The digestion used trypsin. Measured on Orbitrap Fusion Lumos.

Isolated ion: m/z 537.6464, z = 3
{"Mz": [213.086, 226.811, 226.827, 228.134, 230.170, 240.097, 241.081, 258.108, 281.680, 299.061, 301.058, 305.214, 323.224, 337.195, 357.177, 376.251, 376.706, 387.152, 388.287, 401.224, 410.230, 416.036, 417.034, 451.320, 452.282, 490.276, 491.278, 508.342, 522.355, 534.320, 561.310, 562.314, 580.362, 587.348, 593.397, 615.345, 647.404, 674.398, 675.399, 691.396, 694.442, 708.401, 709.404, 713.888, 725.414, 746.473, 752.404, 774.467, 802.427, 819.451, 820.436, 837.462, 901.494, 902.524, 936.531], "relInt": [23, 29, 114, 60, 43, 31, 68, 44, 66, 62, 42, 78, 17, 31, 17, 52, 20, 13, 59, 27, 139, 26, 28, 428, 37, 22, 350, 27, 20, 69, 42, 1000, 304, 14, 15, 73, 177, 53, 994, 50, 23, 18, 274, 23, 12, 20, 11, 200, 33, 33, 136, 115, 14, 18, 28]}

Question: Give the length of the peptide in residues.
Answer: 9 residues long.

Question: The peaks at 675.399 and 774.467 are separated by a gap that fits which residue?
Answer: Delta = 99.068; match: valine (V) (residue mass 99.068).

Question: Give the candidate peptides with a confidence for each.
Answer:
  [+304.2071]-ADAIVQEEK[+304.2071] (99%)

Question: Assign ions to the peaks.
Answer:
b_3: 562.31
b_4: 675.40
y_1: 451.32
b_2: 491.28
y_2: 580.36
y_3: 709.40
b_5: 774.47
a_4: 647.40
y_4-18^2: 410.23
y_4-17: 820.44
y_4: 837.46
whole tag: 305.21
a_3: 534.32
y_2-18^2: 281.68
internal VQ: 228.13
b_1: 376.25
y_3-18: 691.40
internal QE: 258.11
y_4-18: 819.45
internal QE-18: 240.10
y_5: 936.53
a_5: 746.47
b_6: 902.52
internal VQE: 357.18
internal QEE: 387.15

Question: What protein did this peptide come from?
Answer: Ribonuclease Y 2 (rny2, Q6ML54), residues 96 to 104.

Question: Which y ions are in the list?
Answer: y1, y2, y3, y4 and y5.